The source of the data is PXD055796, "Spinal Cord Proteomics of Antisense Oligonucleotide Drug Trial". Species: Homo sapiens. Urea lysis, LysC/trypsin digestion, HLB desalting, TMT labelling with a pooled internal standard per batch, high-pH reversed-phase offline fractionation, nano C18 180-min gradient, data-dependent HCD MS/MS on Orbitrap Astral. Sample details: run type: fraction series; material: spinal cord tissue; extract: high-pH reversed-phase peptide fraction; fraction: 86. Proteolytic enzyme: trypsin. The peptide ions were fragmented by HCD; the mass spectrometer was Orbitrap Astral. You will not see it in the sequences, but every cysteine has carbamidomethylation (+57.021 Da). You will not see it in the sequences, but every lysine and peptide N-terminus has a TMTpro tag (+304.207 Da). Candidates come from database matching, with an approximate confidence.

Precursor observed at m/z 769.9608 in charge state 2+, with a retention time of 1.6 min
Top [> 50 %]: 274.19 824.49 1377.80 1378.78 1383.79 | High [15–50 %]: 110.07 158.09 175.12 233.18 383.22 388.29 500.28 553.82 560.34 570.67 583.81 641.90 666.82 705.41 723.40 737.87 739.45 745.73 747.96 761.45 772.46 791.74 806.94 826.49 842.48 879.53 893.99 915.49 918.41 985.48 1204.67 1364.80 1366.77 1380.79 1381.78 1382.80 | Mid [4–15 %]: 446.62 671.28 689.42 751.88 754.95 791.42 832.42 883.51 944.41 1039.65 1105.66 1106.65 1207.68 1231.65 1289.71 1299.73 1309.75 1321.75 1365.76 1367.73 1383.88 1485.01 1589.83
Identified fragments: 175.12: y1 +R, 274.19: y2 +V, 500.28: y4 +PE, 1106.65: y7 +SSK, 553.82: y7^2, 1039.65: b4, 1364.80: b7 +PEV, 158.09: y1-NH3, 560.34: b5-NH3^2, 761.45: p-NH3^2
Candidate: QSSKPEVR [strong]
PTMs: only the fixed ones; Elemental formula: C54[13C]14H117N15[15N]4O20; Error: -0.2 ppm; Share of listed intensity explained: 18%; Bonds covered: 4 of 7